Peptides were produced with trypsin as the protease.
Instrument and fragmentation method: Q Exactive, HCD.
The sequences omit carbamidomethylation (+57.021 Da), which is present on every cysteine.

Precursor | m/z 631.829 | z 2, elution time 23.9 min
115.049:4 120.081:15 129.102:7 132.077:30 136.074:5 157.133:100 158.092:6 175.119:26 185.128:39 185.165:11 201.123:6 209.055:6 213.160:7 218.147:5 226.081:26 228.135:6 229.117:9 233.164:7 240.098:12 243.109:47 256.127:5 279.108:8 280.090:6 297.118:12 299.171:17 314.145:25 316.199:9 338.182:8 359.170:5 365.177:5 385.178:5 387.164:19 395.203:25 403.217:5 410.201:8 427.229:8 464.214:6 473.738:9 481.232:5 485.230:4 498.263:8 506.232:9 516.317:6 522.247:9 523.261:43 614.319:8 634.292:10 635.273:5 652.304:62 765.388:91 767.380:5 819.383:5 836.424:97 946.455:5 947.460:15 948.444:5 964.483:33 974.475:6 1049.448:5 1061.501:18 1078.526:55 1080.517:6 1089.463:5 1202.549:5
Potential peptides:
1. AINQALEQGYR (secure, 99%)
Formula: C54H87N17O18; Calculated monoisotopic mass: 1261.6415 Da; Intensity explained: 71%; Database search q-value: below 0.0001; Precursor neutral mass: 1261.643 Da; Order not fixed by the main ion series: A1-I2
Interpreted peaks:
  136.074 immonium Y
  157.133 a2
  158.092 y1-NH3
  175.119 y1
  185.128 b2
  228.135 internal-IN
  243.109 internal-NQ
  299.171 b3
  314.145 internal-NQA
  338.182 y2
  395.203 y3
  410.201 b4-NH3
  427.229 b4
  473.738 y8-H2O++
  498.263 b5
  506.232 y4-NH3
  523.261 y4
  634.292 y5-H2O
  635.273 y5-NH3
  652.304 y5
  765.388 y6
  836.424 y7
  947.460 y8-NH3
  964.483 y8
  1061.501 y9-NH3
  1078.526 y9